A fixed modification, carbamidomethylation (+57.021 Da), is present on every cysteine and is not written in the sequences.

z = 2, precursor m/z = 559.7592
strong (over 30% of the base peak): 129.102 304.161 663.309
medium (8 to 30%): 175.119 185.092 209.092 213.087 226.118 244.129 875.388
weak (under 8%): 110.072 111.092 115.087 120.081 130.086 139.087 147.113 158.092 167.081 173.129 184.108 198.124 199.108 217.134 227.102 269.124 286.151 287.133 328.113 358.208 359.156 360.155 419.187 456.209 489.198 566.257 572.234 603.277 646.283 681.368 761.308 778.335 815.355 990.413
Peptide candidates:
1. KDPDPFDER (confidence 99%)
Mods: none
Precursor mass error: -0.1 ppm
Matched intensity: 78%
Bonds covered: 8 of 8
Observed mass: 1117.504 Da
Order taken from the database: none
Peaks accounted for: F immonium 120.081; y1-NH3 158.092; y1 175.119; int DP-CO 185.092; int DP 213.087; b2-H2O 226.118; b2-NH3 227.102; b2 244.129; y2-H2O 286.151; y2-NH3 287.133; y2 304.161; int DPD 328.113; int DPF 360.155; y3 419.187; b4 456.209; int PFDE 489.198; y4 566.257; int PDPFD 572.234; y5-NH3 646.283; y5 663.309; y6-NH3 761.308; y6 778.335; b7 815.355; y7 875.388; y8 990.413

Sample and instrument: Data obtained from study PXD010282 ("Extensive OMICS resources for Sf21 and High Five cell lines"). Species listed for the study: Spodoptera frugiperda and Trichoplusia ni. Sample details: strain: Sf21; material: cells; extract: tryptic peptides, high pH reversed-phase prefractionated; method: MaxQuant Andromeda peak list, HCD FTMS. The peptides come from proteins digested with trypsin. The peak lists were processed by MaxQuant, which moves fragments of known charge to their 1+ m/z.